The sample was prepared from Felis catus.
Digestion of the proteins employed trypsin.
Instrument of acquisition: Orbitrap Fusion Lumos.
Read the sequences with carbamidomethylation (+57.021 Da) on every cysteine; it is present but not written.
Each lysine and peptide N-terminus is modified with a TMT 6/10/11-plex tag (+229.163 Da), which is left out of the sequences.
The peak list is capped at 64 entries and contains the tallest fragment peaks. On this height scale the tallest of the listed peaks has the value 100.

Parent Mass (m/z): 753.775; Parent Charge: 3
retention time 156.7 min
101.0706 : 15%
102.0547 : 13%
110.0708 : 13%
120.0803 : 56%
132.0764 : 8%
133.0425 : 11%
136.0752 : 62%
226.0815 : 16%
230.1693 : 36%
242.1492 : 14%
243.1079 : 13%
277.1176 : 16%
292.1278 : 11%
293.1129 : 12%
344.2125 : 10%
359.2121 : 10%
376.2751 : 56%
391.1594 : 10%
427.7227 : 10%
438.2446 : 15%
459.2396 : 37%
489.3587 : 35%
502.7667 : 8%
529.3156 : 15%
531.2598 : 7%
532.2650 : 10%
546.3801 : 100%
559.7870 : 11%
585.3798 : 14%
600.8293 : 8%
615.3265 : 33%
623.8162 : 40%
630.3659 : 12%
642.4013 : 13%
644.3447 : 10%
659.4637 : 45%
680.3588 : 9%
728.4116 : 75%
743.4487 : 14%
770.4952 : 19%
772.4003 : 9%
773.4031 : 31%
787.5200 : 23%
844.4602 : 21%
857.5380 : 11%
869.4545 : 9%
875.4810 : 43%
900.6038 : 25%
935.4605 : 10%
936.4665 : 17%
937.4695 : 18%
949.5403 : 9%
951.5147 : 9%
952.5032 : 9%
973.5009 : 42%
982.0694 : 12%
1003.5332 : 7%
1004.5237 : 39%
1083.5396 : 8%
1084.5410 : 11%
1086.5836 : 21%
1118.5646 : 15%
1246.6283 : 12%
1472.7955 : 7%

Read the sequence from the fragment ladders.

The precursor, m/z 753.775 with charge state 3+, has neutral mass 2258.303 Da.

y-ion series, C-terminus onward, starting at 19.018 (water plus a proton):
y1 376.2751: +357.2573 = K(+229.16)
y2 489.3587: +113.0836 = L/I
y3 546.3801: +57.0214 = G
y4 659.4637: +113.0836 = L/I
y5 787.5200: +128.0563 = Q
y6 900.6038: +113.0838 = L/I
Taking the last y ion from MH+ leaves 1358.71 = a gap, not read here

b series, N-terminal end first, starting from the mass of a proton (1.007):
b1 344.2125: +343.2052 = N with the terminal +229.16
b2 459.2396: +115.0271 = a gap consistent with D
b ion 615.3265: +156.0869 = possibly R, or G + V (order not shown)
b ion 728.4116: +113.0851 = L/I
b ion 875.4810: +147.0694 = F
b ion 1004.5237: +129.0427 = E
b ion 1118.5646: +114.0409 = N
b ion 1246.6283: +128.0637 = Q
b ion 1472.7955: +226.1672 = a gap consistent with L/I + L/I

b 1246.6283 plus y 900.6038 differs from the neutral mass plus two protons by 113.09 = L/I

These singly charged ions give only part of the sequence: N[gap 115.0271][gap 156.0869]LFENQLLQLGLK. Mass does not tell L from I, so L stands for either.

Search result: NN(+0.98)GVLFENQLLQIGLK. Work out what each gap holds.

N(+0.98) weighs 115.027, for the gap of 115.0271.
GV weighs 156.090, for the gap of 156.0869.
Whole peptide: calculated 2258.304 Da, measured 2258.303.

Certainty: 98%
Interpreted peaks: 376.28 y1+, 489.36 y2+, 546.38 y3+, 659.46 y4+, 787.52 y5+, 900.60 y6+, 344.21 b1+, 459.24 b2+, 615.33 b4+, 728.41 b5+, 875.48 b6+, 1004.52 b7+, 1118.56 b8+, 1246.63 b9+, 1472.80 b11+, 770.50 y5-NH3+, 949.54 y15-H2O++, 242.15 QL internal, 243.11 NQ internal, 277.12 FE internal, 391.16 FEN internal, 101.07 Imm-Q, 102.05 Imm-E, 120.08 Imm-F, 230.17 whole tag